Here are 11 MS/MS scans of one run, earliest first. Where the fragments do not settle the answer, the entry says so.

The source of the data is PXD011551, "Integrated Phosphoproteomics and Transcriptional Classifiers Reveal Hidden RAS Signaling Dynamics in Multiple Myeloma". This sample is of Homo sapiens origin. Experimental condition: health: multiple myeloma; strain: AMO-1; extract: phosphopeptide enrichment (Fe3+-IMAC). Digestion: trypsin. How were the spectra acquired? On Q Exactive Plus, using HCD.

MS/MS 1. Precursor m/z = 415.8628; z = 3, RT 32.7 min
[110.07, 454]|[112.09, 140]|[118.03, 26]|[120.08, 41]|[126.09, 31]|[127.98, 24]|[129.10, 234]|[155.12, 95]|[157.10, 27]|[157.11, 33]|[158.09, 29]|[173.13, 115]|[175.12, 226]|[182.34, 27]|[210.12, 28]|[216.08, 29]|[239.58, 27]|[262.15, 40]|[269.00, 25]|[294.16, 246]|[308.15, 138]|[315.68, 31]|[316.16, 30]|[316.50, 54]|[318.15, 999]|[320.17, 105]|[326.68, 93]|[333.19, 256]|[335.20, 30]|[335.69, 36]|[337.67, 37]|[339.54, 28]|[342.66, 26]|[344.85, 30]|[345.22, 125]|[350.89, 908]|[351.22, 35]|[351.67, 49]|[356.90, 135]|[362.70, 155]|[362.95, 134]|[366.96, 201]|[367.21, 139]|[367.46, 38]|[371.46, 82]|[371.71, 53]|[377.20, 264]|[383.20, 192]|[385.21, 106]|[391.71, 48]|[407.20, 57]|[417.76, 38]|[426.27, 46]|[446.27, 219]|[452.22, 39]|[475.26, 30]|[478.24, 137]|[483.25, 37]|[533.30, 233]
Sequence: S(+79.97)LHSAHSLASR [0.95]
PTMs: phosphorylation on S1; Chemical formula: C48H81N18O19P; Calculated monoisotopic mass: 1244.5663 Da; Mass error: +0.2 ppm; Backbone bonds with an ion: 7 of 10; From protein: Protein transport protein Sec16A (SEC16A, O15027)
Matched peaks: 110.07: H immonium, 333.19: y3, 533.30: y5, 175.12: y1, 446.27: y4, 383.20: precursor-H3PO4+++, 112.09: R-NH3 immonium, 308.15: b6-H3PO4++, 478.24: b5-H3PO4, 320.17: b3-H3PO4, 326.68: y6-H2O++, 407.20: b4-H3PO4, 351.67: b7-H3PO4++, 262.15: y2, 483.25: y9++, 335.69: y6++, 157.11: y1-H2O, 316.16: y3-NH3, 158.09: y1-NH3

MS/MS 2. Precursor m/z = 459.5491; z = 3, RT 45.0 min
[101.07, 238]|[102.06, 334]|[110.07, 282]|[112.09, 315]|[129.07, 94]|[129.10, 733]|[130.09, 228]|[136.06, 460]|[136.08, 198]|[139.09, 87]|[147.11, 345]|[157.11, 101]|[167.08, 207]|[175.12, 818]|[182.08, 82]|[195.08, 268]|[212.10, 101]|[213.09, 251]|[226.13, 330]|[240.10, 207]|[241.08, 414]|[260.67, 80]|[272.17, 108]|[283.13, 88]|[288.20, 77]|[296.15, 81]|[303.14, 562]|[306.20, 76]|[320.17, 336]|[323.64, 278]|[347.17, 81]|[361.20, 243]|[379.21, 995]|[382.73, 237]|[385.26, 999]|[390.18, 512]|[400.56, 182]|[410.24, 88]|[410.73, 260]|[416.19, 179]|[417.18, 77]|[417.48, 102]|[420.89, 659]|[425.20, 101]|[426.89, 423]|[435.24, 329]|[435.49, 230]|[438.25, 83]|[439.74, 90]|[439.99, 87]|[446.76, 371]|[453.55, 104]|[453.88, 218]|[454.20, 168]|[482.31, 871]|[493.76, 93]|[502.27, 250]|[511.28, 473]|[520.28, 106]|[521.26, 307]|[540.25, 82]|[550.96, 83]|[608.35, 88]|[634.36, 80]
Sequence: QEEQRGS(+79.97)PPLR [0.99]
PTMs: phosphorylation on S7; Chemical formula: C53H90N19O22P; Calculated monoisotopic mass: 1375.6245 Da; Mass error: +0.7 ppm; Backbone bonds with an ion: 4 of 10; From protein: Ganglioside-induced differentiation-associated protein 1 (GDAP1, Q8TB36)
Matched peaks: 385.26: y3, 482.31: y4, 175.12: y1, 511.28: y9-H3PO4++, 426.89: precursor-H3PO4+++, 241.08: b2-NH3, 446.76: y8-H3PO4++, 102.06: E immonium, 112.09: R-NH3 immonium, 101.07: a1, 382.73: y7-H3PO4++, 453.88: precursor-NH3+++, 240.10: b2-H2O, 453.55: precursor-H2O+++, 157.11: y1-H2O, 608.35: y6-H3PO4, 288.20: y2

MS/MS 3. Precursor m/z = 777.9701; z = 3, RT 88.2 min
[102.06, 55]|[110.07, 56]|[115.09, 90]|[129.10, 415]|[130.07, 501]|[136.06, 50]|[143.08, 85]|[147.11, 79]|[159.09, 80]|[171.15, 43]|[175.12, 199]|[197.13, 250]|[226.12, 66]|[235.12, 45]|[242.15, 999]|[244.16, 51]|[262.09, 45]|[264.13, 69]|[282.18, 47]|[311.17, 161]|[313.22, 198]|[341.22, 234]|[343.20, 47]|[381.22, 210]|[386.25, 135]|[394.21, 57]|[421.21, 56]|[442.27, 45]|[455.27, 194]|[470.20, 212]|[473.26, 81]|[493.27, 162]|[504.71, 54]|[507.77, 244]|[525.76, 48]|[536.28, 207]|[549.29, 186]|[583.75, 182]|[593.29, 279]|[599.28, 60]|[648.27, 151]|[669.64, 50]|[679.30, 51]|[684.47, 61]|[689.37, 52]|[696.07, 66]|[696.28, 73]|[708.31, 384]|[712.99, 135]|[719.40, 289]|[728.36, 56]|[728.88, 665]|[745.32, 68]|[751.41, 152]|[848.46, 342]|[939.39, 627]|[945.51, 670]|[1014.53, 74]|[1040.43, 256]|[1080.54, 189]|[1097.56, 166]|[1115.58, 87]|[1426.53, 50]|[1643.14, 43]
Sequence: TRKS(+79.97)PSSDS(+79.97)WTC(+57.02)ADTSTER [0.45]; alternatively TRKS(+79.97)PSS(+79.97)DSWTC(+57.02)ADTSTER [0.25]; alternatively TRKS(+79.97)PS(+79.97)SDSWTC(+57.02)ADTSTER [0.20]
Positional isomers that this scan does not fully resolve.
From protein: ADP-ribosylation factor GTPase-activating protein 1 (ARFGAP1, Q8N6T3)
Matched peaks under the best match: 939.39: b8, 708.31: y6, 593.29: y5, 1040.43: y9, 470.20: b8++, 175.12: y1, 455.27: b4-H3PO4, 648.27: b11-H3PO4++, 386.25: b3, 159.09: W immonium, 745.32: precursor-H3PO4+++, 421.21: b8-H3PO4++, 102.06: E immonium, 504.71: b9-H3PO4++

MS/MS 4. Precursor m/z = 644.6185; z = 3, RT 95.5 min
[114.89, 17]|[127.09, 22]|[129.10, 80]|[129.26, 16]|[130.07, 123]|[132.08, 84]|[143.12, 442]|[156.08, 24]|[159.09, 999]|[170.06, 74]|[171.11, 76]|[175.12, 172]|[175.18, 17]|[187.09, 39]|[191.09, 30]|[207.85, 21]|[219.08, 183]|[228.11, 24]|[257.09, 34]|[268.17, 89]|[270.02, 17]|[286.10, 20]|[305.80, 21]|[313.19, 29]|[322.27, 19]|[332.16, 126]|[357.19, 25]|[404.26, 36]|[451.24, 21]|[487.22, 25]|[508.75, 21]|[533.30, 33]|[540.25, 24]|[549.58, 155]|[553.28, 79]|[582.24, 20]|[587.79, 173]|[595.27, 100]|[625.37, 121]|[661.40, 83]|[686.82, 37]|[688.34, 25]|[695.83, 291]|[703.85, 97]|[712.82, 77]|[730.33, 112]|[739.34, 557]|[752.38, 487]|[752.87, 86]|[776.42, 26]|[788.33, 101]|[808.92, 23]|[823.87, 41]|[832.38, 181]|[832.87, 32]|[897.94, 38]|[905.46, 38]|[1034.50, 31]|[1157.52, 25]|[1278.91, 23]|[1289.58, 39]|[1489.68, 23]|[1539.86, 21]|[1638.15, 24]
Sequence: GLWSTDS(+79.97)AEEDKETKR [0.95]
PTMs: phosphorylation on S7; Chemical formula: C77H123N22O34P; Calculated monoisotopic mass: 1930.8310 Da; Mass error: +1.4 ppm; Backbone bonds with an ion: 10 of 15; From protein: M-phase phosphoprotein 8 (MPHOSPH8, Q99549)
Matched peaks: 159.09: W immonium, 739.34: y13-H3PO4++, 143.12: a2, 695.83: y12-H3PO4++, 832.38: y14-H3PO4++, 587.79: y10-H3PO4++, 175.12: y1, 788.33: y13++, 661.40: y5, 553.28: y9++, 171.11: b2, 1289.58: y11-H3PO4, 905.46: y7, 404.26: y3, 533.30: y4, 1034.50: y8, 776.42: y6, 357.19: b3, 508.75: y8-H2O++

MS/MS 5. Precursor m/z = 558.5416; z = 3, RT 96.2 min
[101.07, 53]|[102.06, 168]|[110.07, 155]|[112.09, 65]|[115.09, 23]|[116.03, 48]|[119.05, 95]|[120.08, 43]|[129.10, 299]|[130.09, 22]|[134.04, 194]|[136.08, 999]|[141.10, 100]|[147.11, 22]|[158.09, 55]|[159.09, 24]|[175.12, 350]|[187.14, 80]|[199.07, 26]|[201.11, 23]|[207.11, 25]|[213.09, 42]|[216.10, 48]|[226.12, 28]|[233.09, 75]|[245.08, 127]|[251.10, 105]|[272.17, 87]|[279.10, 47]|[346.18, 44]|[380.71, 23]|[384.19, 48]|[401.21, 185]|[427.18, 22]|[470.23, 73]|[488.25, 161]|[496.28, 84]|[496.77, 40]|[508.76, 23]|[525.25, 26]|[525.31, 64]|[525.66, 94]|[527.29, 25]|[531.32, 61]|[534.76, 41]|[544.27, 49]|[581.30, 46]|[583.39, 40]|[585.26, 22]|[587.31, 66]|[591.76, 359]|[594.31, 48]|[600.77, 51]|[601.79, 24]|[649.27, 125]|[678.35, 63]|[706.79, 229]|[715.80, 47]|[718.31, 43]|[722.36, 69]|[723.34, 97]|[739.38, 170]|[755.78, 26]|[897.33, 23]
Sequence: YDDYRDYDS(+79.97)PER [0.99]
PTMs: phosphorylation on S9; Chemical formula: C68H93N18O30P; Calculated monoisotopic mass: 1672.6043 Da; Mass error: -0.8 ppm; Backbone bonds with an ion: 4 of 11; From protein: RNA-binding protein 5 (RBM5, P52756)
Matched peaks: 136.08: Y immonium, 591.76: y9-H3PO4++, 175.12: y1, 706.79: y11-H3PO4++, 401.21: y3, 102.06: E immonium, 649.27: y10-H3PO4++, 251.10: a2, 470.23: y4-H3PO4, 112.09: R-NH3 immonium, 158.09: y1-NH3, 384.19: y3-NH3, 279.10: b2, 755.78: y11++, 201.11: y3++, 585.26: y5-H3PO4

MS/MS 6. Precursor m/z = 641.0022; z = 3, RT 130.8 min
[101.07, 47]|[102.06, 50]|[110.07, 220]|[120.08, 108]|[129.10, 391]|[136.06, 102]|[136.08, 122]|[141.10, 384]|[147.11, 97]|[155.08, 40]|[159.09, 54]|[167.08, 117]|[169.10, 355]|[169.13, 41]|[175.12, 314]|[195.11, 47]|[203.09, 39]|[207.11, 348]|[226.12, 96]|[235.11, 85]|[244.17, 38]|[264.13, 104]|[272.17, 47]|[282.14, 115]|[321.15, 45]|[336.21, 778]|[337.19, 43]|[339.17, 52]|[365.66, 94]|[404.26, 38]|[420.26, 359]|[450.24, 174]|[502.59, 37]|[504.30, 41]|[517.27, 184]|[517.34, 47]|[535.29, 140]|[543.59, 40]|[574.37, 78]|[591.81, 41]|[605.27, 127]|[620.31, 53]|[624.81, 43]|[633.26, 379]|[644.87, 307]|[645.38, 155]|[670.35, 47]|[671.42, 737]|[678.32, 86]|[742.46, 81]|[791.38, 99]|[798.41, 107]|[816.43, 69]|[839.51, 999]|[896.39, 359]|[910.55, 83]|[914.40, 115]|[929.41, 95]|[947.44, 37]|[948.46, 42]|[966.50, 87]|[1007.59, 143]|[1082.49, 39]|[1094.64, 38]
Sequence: APST(+79.97)PVPPSPAPAPGLTKR [0.65]; alternatively APS(+79.97)TPVPPSPAPAPGLTKR [0.35]
Positional isomers that this scan does not fully resolve.
From protein: Microspherule protein 1 (MCRS1, Q96EZ8)
Matched peaks under the best match: 839.51: y8, 336.21: y6++, 671.42: y6, 141.10: a2, 633.26: b6, 420.26: y8++, 896.39: b9-H2O, 169.10: b2, 175.12: y1, 644.87: y13++, 450.24: int PPSPA, 1007.59: y10, 535.29: b6-H3PO4, 605.27: a6, 914.40: b9, 282.14: int PPS, 264.13: int PPS-H2O, 226.12: int APG, 910.55: y9, 742.46: y7, 574.37: y5, 816.43: b9-H3PO4, 339.17: b4-H3PO4, 195.11: int PP, 517.34: y4, 337.19: int PAPA, 504.30: y10++, 155.08: int PG, 1082.49: b11, 1094.64: y11, 404.26: y3

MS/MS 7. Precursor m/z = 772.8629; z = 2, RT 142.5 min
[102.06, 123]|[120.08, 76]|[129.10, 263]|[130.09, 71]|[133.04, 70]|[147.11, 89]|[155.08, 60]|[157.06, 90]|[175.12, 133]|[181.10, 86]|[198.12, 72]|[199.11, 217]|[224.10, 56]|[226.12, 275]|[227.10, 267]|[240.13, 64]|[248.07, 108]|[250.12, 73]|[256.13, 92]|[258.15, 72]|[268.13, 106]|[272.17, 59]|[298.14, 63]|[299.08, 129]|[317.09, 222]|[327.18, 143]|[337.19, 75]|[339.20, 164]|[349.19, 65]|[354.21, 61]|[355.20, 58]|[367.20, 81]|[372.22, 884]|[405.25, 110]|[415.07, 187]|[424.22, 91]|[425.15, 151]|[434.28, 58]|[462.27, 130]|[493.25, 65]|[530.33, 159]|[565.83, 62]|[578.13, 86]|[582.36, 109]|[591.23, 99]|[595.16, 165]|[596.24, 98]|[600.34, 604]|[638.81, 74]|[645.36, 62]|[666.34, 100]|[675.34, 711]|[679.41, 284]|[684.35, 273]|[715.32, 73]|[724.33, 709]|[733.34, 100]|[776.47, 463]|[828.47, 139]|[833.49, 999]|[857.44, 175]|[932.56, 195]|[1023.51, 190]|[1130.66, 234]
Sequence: C(+57.02)SS(+79.97)PTVGPPPLPQK [0.99]
PTMs: carbamidomethylation on C1 and phosphorylation on S3; Chemical formula: C64H106N17O23PS; Calculated monoisotopic mass: 1543.7106 Da; Mass error: +0.4 ppm; Backbone bonds with an ion: 9 of 13; From protein: Liprin-beta-2 (PPFIBP2, Q8ND30)
Matched peaks: 833.49: y8, 372.22: y3, 600.34: y12-H3PO4++, 776.47: y7, 679.41: y6, 226.12: int PQ, 129.10: y1-H2O, 1130.66: y11, 317.09: b3-H3PO4, 199.11: int PT, 932.56: y9, 415.07: b3, 595.16: b5-H2O, 339.20: int LPQ, 405.25: int PPPL, 582.36: y5, 248.07: b2, 147.11: y1, 181.10: int PT-H2O, 198.12: int PQ-CO, 130.09: y1-NH3, 133.04: a1, 349.19: int GPPP, 565.83: y11++, 354.21: y3-H2O, 155.08: int GP, 355.20: y3-NH3

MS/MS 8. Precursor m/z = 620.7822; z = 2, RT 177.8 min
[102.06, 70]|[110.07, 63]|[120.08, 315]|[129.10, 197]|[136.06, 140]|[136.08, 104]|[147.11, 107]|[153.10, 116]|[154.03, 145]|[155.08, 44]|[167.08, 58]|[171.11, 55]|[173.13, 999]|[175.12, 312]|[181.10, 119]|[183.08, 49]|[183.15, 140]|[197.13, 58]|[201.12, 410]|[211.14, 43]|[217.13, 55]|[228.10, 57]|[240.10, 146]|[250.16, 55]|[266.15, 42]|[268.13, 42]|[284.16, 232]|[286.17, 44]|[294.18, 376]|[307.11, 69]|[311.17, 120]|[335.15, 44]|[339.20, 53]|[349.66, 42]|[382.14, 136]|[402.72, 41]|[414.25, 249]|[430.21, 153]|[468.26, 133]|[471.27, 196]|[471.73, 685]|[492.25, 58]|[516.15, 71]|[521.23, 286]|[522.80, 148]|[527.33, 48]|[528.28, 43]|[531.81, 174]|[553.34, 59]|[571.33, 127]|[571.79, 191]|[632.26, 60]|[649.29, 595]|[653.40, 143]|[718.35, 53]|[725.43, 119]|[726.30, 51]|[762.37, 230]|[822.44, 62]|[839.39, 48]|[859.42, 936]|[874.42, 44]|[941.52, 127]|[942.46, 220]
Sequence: SLT(+79.97)PLQWC(+57.02)R [0.99]
PTMs: phosphorylation on T3 and carbamidomethylation on C8; Chemical formula: C51H82N15O17PS; Calculated monoisotopic mass: 1239.5471 Da; Mass error: +2.2 ppm; Backbone bonds with an ion: 7 of 8; From protein: SLAIN motif-containing protein 1 (SLAIN1, Q8ND83)
Matched peaks: 173.13: a2, 859.42: y6, 471.73: y7-H3PO4++, 649.29: y4, 201.12: b2, 175.12: y1, 521.23: y3, 284.16: b3-H3PO4, 762.37: y5, 942.46: y7-H3PO4, 571.79: precursor-H3PO4++, 430.21: y6++, 183.15: int PL-CO, 382.14: b3, 632.26: y4-NH3, 339.20: int PLQ, 335.15: y2, 528.28: y8-H3PO4++, 211.14: int PL

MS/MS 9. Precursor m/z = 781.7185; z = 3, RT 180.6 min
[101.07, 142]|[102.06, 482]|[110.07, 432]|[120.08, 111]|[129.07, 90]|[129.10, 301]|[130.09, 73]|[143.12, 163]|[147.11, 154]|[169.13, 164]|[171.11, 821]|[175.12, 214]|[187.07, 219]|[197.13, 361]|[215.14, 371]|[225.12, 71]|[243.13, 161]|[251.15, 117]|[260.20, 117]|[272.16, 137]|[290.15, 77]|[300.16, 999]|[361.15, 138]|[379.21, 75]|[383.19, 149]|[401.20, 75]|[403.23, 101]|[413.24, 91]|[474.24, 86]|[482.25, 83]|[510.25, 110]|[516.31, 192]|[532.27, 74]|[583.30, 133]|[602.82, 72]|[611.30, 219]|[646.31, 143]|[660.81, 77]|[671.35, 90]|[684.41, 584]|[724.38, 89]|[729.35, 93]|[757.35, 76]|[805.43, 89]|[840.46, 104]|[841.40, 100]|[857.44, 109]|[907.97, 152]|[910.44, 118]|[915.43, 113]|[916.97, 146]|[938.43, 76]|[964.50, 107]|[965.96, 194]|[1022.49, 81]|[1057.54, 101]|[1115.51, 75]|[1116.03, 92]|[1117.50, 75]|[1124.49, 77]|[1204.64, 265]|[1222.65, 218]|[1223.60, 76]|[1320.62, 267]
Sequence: LGELTMQLHPVADSS(+79.97)PAGAQIK [0.60]; alternatively LGELTMQLHPVADS(+79.97)SPAGAQIK [0.40]
Positional isomers that this scan does not fully resolve.
From protein: Isoform 2 of BPTF-associated chromatin complex component 1 (BACC1, Q8IXM2-2)
Matched peaks under the best match: 300.16: b3, 171.11: b2, 684.41: y7, 102.06: E immonium, 110.07: H immonium, 215.14: int LT, 197.13: int PV, 129.10: y1-H2O, 1320.62: y13, 187.07: int GE, 1222.65: y13-H3PO4, 965.96: y18++, 516.31: y5, 169.13: int PV-CO, 143.12: a2, 243.13: int EL, 147.11: y1, 383.19: int PVAD, 916.97: y18-H3PO4++, 101.07: Q immonium, 361.15: int TMQ, 272.16: a3, 251.15: int LH, 260.20: y2, 915.43: y17++, 510.25: int MQLH, 840.46: y9-H3PO4, 841.40: y16-NH3++, 729.35: y14++, 413.24: b4, 129.07: int AG, 474.24: int LTMQ, 1022.49: y19++, 660.81: y13++, 1124.49: y11, 938.43: y9, 379.21: int QLH, 1115.51: y21++, 401.20: int GELT, 130.09: y1-NH3, 225.12: int EL-H2O

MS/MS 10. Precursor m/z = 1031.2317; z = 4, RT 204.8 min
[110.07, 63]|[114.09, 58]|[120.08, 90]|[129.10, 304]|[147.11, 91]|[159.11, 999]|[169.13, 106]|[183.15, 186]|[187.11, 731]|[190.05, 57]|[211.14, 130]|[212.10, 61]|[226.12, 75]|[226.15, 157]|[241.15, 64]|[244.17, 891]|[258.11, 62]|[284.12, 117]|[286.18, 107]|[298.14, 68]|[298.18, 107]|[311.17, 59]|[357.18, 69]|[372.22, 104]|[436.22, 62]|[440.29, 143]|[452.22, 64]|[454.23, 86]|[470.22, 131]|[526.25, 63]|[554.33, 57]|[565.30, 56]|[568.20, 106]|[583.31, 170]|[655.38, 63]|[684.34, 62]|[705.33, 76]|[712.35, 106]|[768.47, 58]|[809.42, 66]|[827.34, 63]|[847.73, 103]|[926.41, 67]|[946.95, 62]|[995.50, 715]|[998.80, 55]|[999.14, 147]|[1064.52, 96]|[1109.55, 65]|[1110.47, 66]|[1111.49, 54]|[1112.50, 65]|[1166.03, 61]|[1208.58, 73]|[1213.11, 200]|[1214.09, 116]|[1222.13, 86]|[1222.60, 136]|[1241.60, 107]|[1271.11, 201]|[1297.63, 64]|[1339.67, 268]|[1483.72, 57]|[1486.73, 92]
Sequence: SVVS(+79.97)DLEADDVKGSVPLSSS(+79.97)PPATHFPDETEITNPVPK [0.60]; alternatively SVVS(+79.97)DLEADDVKGSVPLS(+79.97)SSPPATHFPDETEITNPVPK [0.15]; alternatively SVVS(+79.97)DLEADDVKGSVPLSS(+79.97)SPPATHFPDETEITNPVPK [0.10]
Positional isomers that this scan does not fully resolve.
From protein: DNA topoisomerase 2-alpha (TOP2A, P11388)
Matched peaks under the best match: 159.11: a2, 244.17: y2, 187.11: b2, 995.50: y18++, 129.10: y1-H2O, 1339.67: y12, 1271.11: y23++, 183.15: int PL-CO, 583.31: b6-H3PO4, 226.15: y2-H2O, 440.29: y4, 470.22: b5-H3PO4, 211.14: int PL, 286.18: b3, 298.18: int PLS, 568.20: b5, 712.35: b7-H3PO4, 372.22: int VKGS, 847.73: y23+++, 1486.73: y13, 147.11: y1, 120.08: F immonium, 1222.13: y23-H3PO4++, 1112.50: b11-H3PO4, 1297.63: b13-H3PO4, 110.07: H immonium, 655.38: y6, 212.10: int NP, 1166.03: y21++, 311.17: int NPV, 768.47: y7, 554.33: y5, 1483.72: b15-H3PO4

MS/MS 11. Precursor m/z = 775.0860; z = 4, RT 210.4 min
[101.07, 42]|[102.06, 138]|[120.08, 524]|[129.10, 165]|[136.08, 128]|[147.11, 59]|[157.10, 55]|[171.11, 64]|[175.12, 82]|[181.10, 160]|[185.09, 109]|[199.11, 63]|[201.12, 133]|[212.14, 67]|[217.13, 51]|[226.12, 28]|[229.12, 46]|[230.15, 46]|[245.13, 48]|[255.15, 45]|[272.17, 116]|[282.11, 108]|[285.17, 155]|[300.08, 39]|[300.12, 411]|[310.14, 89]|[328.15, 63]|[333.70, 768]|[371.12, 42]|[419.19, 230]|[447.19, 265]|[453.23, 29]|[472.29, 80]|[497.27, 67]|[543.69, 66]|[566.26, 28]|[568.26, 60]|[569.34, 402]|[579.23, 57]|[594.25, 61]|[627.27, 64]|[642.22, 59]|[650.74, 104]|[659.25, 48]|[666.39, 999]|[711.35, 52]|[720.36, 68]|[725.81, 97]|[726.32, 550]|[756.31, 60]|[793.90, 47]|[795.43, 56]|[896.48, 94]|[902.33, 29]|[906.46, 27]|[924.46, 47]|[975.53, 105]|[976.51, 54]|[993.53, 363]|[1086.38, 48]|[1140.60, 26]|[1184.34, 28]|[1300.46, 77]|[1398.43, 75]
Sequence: KTS(+79.97)FDQDS(+79.97)DVDIFPSDFPTEPPSLPR [0.90]; alternatively KT(+79.97)SFDQDS(+79.97)DVDIFPSDFPTEPPSLPR [0.05]
Positional isomers that this scan does not fully resolve.
PTMs: phosphorylation on S3 and phosphorylation on S8; Chemical formula: C131H195N31O52P2; Calculated monoisotopic mass: 3096.3043 Da; Mass error: +3.4 ppm; Backbone bonds with an ion: 17 of 25; From protein: DNA topoisomerase 2-beta (TOP2B, Q02880)
Matched peaks under the best match: 666.39: y6, 333.70: y6++, 120.08: F immonium, 300.12: int PSD, 569.34: y5, 993.53: y9, 447.19: int FPSD, 181.10: int PT-H2O, 285.17: y5++, 102.06: E immonium, 201.12: int SL, 272.17: y2, 185.09: int PS, 282.11: int PSD-H2O, 975.53: y9-H2O, 650.74: b11-H3PO4++, 896.48: y8, 310.14: int PTE-H2O, 175.12: y1, 472.29: y4, 1300.46: b11-H3PO4, 1398.43: b11, 720.36: y13++, 212.14: b2-H2O, 497.27: y9++, 543.69: b9-H3PO4++, 171.11: int PT-CO, 328.15: int PTE, 199.11: int PT, 642.22: b10++, 795.43: y7, 157.10: int PS-CO, 976.51: y9-NH3, 711.35: y13-H2O++, 217.13: int FP-CO, 659.25: b5, 1086.38: b9-H3PO4, 245.13: int FP, 793.90: y14++, 230.15: b2, 229.12: int DI, 255.15: y2-NH3, 101.07: Q immonium, 902.33: b7, 1184.34: b9, 1140.60: y10